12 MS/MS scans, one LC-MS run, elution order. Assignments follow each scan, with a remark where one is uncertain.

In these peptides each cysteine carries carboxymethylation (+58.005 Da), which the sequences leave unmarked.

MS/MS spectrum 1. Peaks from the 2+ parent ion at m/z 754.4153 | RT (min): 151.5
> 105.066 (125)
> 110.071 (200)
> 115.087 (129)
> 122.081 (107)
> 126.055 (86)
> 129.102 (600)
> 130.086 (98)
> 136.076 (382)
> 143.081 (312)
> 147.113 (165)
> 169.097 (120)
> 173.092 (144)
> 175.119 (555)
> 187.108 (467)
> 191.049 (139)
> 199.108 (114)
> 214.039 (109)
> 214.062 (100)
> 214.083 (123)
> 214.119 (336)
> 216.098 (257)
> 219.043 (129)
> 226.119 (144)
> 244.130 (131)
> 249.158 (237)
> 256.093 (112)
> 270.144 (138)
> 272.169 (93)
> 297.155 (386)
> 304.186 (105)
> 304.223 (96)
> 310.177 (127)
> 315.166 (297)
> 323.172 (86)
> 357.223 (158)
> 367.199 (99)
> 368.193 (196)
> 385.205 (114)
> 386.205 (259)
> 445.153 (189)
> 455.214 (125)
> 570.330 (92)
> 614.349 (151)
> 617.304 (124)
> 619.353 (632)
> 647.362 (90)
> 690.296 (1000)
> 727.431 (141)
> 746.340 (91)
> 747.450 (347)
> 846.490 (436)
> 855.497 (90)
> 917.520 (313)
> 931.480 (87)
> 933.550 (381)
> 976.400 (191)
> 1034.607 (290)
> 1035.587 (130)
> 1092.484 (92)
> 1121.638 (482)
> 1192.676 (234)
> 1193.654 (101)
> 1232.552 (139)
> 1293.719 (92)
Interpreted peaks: y1 (175.119), y5 (619.353), y6 (747.450), y8 (933.550), y9 (1034.607), y10 (1121.638), y11 (1192.676), y12 (1293.719), y12++ (647.362), b2 (143.081), b3 (214.119), b4 (315.166), b5 (386.205), b4-H2O (297.155), b5-H2O (368.193), b13-H2O++ (614.349), a2 (115.087), AAT-H2O internal (226.119), AAT internal (244.130)
Best match: AAATASTSVKPIFSR as its M+1 isotope
Conf.: near certain

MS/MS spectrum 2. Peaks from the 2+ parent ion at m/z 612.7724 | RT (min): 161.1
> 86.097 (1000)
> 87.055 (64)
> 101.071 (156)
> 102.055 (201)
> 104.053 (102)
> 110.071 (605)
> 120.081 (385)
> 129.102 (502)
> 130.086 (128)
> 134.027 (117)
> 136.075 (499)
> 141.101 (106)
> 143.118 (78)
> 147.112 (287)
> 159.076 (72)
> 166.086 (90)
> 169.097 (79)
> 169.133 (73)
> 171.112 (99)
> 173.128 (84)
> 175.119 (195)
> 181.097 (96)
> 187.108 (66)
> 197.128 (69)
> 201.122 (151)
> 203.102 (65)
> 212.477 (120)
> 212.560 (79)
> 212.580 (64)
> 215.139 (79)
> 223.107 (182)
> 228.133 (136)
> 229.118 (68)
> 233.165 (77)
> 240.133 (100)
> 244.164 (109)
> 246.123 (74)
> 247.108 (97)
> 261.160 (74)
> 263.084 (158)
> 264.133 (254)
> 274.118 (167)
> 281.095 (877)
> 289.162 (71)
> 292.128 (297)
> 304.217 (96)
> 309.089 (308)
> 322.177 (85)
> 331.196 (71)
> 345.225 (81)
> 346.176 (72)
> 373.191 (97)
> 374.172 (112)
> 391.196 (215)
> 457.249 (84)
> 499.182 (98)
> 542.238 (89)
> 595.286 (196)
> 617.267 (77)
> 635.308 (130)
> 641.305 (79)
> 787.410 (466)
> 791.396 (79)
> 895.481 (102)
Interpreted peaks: y1 (147.112), y7 (787.410), b2 (309.089), y1-H2O (129.102), y1-NH3 (130.086), a1 (134.027), a2 (281.095), FEP internal (374.172), PANQM internal (542.238), PANQMV internal (641.305), imm N (87.055), imm Q (101.071), imm E (102.055), imm M (104.053), imm F (120.081)
Best match: CFEPANQMVK
Conf.: toss-up

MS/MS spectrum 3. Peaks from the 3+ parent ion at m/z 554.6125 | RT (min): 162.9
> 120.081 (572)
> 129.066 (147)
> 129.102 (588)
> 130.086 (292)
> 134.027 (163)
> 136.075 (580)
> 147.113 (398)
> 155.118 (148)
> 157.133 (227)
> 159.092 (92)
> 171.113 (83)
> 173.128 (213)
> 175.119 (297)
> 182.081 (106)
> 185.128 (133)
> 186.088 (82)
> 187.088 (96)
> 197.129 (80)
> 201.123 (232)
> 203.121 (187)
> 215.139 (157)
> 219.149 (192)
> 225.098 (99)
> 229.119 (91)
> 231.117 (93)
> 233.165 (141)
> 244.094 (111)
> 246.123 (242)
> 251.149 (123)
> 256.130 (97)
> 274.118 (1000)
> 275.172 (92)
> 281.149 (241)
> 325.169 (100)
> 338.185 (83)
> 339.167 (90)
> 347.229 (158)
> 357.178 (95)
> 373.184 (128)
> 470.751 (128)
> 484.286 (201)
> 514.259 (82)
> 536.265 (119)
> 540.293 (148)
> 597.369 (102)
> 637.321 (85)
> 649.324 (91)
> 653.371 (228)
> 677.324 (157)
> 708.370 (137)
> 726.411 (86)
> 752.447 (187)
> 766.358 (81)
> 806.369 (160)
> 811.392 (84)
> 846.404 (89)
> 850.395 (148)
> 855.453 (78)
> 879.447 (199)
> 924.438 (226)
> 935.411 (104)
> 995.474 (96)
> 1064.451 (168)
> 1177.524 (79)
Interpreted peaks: y1 (147.113), y3 (347.229), y4 (484.286), y5 (597.369), y6 (726.411), y7 (855.453), b2 (229.119), b4 (514.259), b5 (677.324), b5++ (339.167), b6 (806.369), b7 (935.411), b8 (1064.451), b9 (1177.524), y1-H2O (129.102), y1-NH3 (130.086), a2 (201.123), imm Y (136.075)
Best match: LDREYEEEIHSLK as its M+1 isotope
Conf.: very likely

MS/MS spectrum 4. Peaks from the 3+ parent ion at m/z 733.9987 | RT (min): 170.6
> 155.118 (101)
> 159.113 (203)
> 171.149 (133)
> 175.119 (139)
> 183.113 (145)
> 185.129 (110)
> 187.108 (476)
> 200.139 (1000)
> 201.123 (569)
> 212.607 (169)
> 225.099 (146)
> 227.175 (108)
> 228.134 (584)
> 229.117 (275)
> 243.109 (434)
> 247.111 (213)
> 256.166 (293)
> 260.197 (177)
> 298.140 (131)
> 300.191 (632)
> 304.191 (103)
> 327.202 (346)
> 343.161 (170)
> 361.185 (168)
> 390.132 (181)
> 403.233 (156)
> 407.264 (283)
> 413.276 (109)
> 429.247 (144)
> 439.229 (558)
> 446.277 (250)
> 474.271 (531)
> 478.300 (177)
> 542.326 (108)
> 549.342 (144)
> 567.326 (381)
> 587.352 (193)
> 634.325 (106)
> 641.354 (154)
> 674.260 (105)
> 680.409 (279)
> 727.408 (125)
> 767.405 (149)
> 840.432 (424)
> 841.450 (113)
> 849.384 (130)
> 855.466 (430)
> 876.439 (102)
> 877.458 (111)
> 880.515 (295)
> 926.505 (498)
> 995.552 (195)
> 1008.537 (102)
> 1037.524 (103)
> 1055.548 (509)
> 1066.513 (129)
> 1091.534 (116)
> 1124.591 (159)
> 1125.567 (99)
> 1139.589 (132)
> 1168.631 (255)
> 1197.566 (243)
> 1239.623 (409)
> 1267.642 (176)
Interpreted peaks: y1 (175.119), y7 (840.432), y10 (1197.566), y15++ (849.384), b2 (229.117), b3 (390.132), a2 (201.123)
Best match: DICIGNQSNPCVPN[Deamidated]NKNPR
Conf.: long shot
Runners-up: DICIGNQSNPCVPNN[Deamidated]KNPR (long shot); DICIGNQSNPCVPNNKN[Deamidated]PR (long shot)

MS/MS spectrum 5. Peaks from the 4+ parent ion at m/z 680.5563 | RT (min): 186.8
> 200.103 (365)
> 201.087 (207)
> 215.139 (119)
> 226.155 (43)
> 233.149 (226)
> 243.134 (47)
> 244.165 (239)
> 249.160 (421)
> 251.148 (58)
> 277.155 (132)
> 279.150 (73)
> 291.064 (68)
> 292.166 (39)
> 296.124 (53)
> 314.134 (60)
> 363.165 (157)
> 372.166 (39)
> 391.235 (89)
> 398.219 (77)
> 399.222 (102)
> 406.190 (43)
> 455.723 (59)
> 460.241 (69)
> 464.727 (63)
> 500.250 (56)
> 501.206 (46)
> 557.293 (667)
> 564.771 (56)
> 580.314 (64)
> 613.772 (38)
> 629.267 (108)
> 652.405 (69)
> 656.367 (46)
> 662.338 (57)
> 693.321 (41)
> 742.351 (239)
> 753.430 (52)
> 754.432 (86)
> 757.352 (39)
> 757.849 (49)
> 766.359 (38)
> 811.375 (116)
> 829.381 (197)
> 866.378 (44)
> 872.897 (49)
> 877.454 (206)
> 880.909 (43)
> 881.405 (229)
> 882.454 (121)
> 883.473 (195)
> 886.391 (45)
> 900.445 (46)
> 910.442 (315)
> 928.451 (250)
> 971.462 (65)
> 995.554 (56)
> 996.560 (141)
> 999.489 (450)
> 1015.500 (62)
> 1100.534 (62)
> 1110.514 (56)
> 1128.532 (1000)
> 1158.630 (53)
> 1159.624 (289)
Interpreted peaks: y2 (244.165), y4 (460.241), y5 (557.293), y5++ (279.150), y6 (656.367), b2 (292.166), b6 (693.321), b10++ (613.772), y2-H2O (226.155)
Best match: YKDSAQKEEM[Oxidation]IFEDCGNVPSEPK as its M+1 isotope
Conf.: very likely

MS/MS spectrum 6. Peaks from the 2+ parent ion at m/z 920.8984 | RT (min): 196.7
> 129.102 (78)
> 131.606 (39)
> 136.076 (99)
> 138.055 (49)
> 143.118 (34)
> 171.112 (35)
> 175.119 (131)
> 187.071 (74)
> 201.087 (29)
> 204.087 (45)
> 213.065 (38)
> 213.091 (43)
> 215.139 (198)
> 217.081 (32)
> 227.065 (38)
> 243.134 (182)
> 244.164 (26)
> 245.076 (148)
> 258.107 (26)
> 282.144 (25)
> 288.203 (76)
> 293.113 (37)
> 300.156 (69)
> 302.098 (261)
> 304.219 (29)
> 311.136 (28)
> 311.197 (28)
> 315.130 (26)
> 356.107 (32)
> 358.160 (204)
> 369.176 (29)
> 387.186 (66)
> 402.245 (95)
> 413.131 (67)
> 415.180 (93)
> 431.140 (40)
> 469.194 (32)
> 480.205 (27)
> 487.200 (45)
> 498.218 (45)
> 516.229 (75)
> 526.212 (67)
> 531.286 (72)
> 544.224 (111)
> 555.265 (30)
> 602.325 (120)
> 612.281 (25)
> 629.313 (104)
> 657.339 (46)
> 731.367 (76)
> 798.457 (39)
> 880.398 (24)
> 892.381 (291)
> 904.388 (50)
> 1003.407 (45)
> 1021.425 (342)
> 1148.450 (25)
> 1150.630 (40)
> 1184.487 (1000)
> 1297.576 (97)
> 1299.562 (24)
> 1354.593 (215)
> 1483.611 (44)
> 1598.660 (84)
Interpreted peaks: y1 (175.119), y2 (288.203), y3 (402.245), y4 (531.286), y5 (602.325), y6 (731.367), y7 (892.381), y8 (1021.425), y9 (1184.487), y10 (1297.576), y11 (1354.593), y13 (1598.660), b2 (243.134), b3 (358.160), b4 (487.200), b5 (544.224), y8-H2O (1003.407), b4-H2O (469.194), b5-H2O (526.212), a2 (215.139), a5 (516.229), GL-CO internal (143.118), GL internal (171.112), EG internal (187.071), EA internal (201.087), ED-CO internal (217.081), ED-H2O internal (227.065), ED internal (245.076), EGL-H2O internal (282.144), YE internal (293.113), EGL internal (300.156), DEG internal (302.098), AEN internal (315.130), DEGL internal (415.180), EDEG internal (431.140), imm Y (136.076)
Best match: LEDEGLYECEAENIR
Conf.: toss-up
Runners-up: LEDEGIYECEAENIR (toss-up)

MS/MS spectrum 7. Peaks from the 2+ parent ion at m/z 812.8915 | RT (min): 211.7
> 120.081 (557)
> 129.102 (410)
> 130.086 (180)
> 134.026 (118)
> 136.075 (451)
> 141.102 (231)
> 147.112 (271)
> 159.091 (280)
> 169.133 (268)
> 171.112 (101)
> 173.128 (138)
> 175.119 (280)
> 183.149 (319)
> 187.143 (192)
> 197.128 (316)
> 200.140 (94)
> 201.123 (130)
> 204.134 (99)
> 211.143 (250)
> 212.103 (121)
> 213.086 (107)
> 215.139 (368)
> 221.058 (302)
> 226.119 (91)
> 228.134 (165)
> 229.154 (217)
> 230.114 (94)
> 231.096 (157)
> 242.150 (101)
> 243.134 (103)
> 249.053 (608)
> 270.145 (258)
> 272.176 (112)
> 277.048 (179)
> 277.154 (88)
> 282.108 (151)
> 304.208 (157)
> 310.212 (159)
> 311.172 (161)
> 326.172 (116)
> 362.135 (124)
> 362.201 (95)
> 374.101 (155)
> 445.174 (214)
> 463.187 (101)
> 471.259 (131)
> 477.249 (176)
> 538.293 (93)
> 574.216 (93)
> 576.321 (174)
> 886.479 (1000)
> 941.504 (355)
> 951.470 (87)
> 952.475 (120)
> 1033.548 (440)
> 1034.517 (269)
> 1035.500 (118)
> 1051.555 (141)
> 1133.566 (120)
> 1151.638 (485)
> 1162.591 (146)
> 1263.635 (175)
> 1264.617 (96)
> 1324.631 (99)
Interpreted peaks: y1 (147.112), y4 (477.249), y5 (576.321), y8 (886.479), y9 (1033.548), y10 (1162.591), y11 (1263.635), b2 (249.053), b3 (362.135), b4 (463.187), y1-H2O (129.102), y1-NH3 (130.086), y2-H2O (200.140), y2-NH3 (201.123), b4-H2O (445.174), b5-H2O (574.216), a2 (221.058), PNV internal (311.172), PNVVQ internal (538.293), imm F (120.081)
Best match: SCLTEFPNVVQMAK
Conf.: near certain

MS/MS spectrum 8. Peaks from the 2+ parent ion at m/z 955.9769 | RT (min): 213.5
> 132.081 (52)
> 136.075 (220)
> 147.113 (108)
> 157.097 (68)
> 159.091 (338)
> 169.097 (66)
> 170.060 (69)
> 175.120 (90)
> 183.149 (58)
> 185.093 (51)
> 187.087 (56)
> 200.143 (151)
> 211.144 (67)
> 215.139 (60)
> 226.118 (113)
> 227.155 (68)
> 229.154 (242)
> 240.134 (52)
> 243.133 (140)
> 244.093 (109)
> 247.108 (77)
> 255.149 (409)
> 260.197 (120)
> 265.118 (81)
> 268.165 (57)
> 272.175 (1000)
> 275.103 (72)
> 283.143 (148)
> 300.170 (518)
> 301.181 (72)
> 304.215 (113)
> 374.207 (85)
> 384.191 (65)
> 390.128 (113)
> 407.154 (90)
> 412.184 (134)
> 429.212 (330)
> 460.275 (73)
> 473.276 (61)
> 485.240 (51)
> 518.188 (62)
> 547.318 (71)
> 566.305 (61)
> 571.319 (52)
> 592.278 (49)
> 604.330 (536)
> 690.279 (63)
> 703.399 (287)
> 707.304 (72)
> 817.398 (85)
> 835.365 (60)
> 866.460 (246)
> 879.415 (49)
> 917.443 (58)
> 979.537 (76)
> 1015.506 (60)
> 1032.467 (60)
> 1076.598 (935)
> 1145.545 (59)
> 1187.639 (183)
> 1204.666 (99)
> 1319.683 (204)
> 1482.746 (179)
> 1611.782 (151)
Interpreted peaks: y1 (147.113), y2 (260.197), y4 (460.275), y6 (604.330), y7 (703.399), y8 (866.460), y9 (979.537), y10 (1076.598), y11 (1204.666), y12 (1319.683), y13 (1482.746), y14 (1611.782), b2 (300.170), b3 (429.212), b4 (592.278), b5 (707.304), b6 (835.365), y11-NH3 (1187.639), a2 (272.175), VG internal (157.097), PL-CO internal (183.149), PL internal (211.144), LE-CO internal (215.139), QP internal (226.118), LE internal (243.133), DQ internal (244.093), PLY internal (374.207), YDQ internal (407.154), PLYV internal (473.276), imm Y (136.075), imm W (159.091)
Best match: WLEYDQPLYVGSAELK
Conf.: near certain

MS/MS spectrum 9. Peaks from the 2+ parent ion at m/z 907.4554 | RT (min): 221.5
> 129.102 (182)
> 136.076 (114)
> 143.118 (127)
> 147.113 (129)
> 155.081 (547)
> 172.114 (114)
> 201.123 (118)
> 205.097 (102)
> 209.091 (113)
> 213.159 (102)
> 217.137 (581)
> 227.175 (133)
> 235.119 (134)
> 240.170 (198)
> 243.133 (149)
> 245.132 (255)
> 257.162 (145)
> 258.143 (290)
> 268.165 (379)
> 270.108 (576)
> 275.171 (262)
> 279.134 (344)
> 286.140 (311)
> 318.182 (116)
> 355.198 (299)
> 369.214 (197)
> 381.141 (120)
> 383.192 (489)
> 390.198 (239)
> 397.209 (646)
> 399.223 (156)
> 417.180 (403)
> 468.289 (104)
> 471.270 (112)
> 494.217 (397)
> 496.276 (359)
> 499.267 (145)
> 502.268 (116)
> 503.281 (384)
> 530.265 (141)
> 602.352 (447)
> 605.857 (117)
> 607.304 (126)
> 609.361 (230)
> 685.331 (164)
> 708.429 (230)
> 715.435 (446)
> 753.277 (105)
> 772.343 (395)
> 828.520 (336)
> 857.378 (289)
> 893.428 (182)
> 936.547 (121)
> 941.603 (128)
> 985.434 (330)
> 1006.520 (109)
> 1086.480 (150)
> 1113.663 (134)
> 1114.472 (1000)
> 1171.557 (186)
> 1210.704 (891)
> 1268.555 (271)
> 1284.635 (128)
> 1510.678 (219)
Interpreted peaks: y2 (279.134), y6 (772.343), y10 (1171.557), y11 (1284.635), b2 (245.132), b4 (417.180), b5 (530.265), a2 (217.137), a5 (502.268), imm Y (136.076)
Best match: MIGDILSAQLPHMQPY
Conf.: very likely

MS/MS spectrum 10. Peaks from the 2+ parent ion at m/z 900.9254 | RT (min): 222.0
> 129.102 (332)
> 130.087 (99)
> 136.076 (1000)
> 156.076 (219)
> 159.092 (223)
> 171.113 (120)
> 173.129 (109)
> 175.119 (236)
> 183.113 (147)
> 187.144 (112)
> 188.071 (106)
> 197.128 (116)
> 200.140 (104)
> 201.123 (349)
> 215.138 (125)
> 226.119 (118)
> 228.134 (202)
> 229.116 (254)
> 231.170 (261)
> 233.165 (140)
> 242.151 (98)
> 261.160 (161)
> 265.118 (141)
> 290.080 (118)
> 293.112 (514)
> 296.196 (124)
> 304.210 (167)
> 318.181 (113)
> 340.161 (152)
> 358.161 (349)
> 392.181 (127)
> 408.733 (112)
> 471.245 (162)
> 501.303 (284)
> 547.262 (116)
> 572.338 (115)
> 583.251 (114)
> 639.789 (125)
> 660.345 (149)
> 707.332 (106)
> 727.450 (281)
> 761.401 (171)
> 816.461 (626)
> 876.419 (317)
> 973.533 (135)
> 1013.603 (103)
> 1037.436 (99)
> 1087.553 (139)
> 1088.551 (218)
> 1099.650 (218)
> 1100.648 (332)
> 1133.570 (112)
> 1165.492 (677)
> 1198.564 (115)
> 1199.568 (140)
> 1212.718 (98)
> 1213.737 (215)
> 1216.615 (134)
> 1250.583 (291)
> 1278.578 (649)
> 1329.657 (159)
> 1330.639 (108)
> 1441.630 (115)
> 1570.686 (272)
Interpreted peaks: y2 (231.170), b4 (547.262), b5 (660.345), b6 (761.401), b7 (876.419), b8 (1037.436), b9 (1165.492), b9++ (583.251), b10 (1278.578), b10++ (639.789), b11 (1441.630), b12 (1570.686), a10 (1250.583), YEV internal (392.181), imm Y (136.076)
Best match: DRFQLTDCQIYEVL
Conf.: near certain

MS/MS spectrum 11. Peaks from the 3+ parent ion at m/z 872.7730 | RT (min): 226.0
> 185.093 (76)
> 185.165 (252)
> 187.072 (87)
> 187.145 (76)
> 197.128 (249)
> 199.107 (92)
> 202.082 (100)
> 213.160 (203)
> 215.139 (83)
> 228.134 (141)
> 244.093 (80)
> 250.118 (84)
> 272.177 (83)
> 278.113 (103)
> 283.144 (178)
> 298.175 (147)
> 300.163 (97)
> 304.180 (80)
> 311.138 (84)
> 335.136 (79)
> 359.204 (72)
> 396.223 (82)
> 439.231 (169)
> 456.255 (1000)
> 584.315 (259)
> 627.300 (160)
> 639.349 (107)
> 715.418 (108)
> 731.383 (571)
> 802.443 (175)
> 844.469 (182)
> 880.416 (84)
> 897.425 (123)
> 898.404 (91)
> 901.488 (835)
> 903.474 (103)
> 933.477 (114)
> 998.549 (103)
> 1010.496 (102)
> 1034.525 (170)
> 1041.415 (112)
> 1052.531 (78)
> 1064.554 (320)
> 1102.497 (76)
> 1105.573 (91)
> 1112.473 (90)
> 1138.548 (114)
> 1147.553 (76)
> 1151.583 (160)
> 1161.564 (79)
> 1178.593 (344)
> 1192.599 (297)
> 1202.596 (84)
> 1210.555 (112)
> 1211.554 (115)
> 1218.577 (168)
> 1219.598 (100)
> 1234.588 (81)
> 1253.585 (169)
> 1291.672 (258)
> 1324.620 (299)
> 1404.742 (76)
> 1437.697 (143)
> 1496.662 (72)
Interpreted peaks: y3 (359.204), y4 (456.255), y5 (584.315), y6 (731.383), y7 (844.469), y8 (901.488), y9 (1064.554), y10 (1178.593), y11 (1291.672), b2 (213.160), b9 (1010.496), b10 (1138.548), b11 (1253.585), b11++ (627.300), b12 (1324.620), b13 (1437.697), y4-NH3 (439.231), y10-NH3 (1161.564), a2 (185.165), PS internal (185.093), DA internal (187.072), LN internal (228.134), QD internal (244.093), NY-CO internal (250.118), NY internal (278.113), NYG internal (335.136)
Best match: VLCALN[Deamidated]HSLQDALNYGLFQPPSR as its M+1 isotope
Conf.: very likely

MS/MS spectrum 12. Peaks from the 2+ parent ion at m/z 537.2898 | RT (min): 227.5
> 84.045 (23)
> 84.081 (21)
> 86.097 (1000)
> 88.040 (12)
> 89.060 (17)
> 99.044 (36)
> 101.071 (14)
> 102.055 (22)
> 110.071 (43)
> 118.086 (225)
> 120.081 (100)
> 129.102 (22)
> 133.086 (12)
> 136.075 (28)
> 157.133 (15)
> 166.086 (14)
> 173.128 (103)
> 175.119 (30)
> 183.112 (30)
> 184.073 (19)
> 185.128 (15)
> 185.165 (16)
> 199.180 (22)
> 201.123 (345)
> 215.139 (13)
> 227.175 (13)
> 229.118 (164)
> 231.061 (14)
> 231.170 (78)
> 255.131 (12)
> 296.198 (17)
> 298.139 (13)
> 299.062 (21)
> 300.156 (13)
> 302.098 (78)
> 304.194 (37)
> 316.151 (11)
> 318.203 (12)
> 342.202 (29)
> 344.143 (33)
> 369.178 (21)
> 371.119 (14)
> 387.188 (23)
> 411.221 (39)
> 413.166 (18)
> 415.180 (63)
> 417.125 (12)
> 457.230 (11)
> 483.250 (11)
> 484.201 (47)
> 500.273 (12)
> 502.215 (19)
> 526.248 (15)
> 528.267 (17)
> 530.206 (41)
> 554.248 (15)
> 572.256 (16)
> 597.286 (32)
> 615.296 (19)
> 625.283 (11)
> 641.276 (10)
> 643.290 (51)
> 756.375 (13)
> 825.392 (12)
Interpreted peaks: y1 (118.086), y2 (231.170), y3 (318.203), b2 (229.118), b3 (342.202), b4 (457.230), b5 (572.256), b6 (643.290), b7 (756.375), b5-H2O (554.248), b6-H2O (625.283), b8-H2O (825.392), a1 (88.040), a2 (201.123), a6 (615.296), AI-CO internal (157.133), AI internal (185.128), LI-CO internal (199.180), LI internal (227.175), DD internal (231.061), DAI internal (300.156), DDA internal (302.098), IDD internal (344.143), DAIS internal (387.188), IDDA internal (415.180), imm L/I (86.097)
Best match: DLIDDAISLV
Conf.: near certain

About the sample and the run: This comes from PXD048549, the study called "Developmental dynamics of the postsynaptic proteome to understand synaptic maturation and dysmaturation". Species listed for the study: Callithrix jacchus and Mus musculus. The study tracks how the protein composition of the postsynaptic density changes during brain development in mice (2 to 12 weeks) and common marmosets (0 to 24 months) using label-free proteomics of purified postsynaptic density fractions. This dataset holds a single marmoset brain run, so it supports no within-dataset comparison. Postsynaptic density purified by differential and sucrose gradient centrifugation; reduction, carboxymethylation, desalting, trypsin digestion; nano-LC C18 250 min gradient on Q Exactive HF-X, positive mode, top-10 data-dependent acquisition, label-free quantification. Sample conditions: health: normal; time: adult; extract: postsynaptic density fraction. Proteolysis was carried out with trypsin. Measured on Q Exactive HF-X (HCD).